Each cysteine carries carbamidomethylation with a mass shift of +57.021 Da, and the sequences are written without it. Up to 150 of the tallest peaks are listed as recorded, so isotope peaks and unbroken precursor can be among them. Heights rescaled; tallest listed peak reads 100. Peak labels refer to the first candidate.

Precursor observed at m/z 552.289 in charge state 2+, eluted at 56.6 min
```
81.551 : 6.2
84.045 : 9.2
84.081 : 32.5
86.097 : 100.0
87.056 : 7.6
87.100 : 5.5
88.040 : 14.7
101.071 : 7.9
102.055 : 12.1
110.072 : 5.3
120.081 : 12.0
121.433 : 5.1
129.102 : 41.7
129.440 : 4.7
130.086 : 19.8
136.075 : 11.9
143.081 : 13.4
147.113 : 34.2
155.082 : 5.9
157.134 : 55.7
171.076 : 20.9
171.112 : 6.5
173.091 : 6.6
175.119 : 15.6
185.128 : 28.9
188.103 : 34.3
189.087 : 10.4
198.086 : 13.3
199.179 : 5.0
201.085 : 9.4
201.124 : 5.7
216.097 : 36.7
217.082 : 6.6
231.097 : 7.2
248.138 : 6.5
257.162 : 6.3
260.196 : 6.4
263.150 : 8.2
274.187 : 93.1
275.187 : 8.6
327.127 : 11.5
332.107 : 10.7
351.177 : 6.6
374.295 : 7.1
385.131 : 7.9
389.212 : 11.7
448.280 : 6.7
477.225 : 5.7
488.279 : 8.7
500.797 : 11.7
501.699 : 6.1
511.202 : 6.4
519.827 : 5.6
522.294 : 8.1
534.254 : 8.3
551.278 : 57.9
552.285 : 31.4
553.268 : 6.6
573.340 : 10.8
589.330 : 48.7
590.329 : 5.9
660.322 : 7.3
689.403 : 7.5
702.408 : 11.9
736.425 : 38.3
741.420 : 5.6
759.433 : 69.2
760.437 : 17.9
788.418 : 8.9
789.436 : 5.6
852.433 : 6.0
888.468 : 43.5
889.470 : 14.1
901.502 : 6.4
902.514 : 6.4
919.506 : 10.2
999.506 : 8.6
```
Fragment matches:
mz,ion
175.12,y1
274.19,y2
389.21,y3
488.28,y4
589.33,y5
702.41,y6
759.43,y7
888.47,y8
216.10,b2
257.16,y2-NH3
741.42,y7-H2O
198.09,b2-H2O
327.13,b3-H2O
385.13,b4-NH3
87.06,a1
188.10,a2
552.29,prec^2+
171.11,internal GL
201.12,internal TV
231.10,internal TE
84.05,E-H2O immonium
86.10,L/I immonium
88.04,D immonium
102.06,E immonium
87.10,L/I immonium iso1
590.33,y5 iso1
760.44,y7 iso1
889.47,y8 iso1
Candidates:
  NTEGLTVDVR, secure, 99%
Elemental formula: C45H78N14O18; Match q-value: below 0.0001; Neutral mass: 1102.563 Da

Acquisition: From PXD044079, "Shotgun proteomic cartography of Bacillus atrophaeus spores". The biological source of the sample is Bacillus atrophaeus ATCC 9372. Sample details: strain: ATCC 9372; material: spores; extract: SDS-PAGE single band, trypsin digest. The enzyme used for digestion was trypsin. MS used: Q Exactive HF.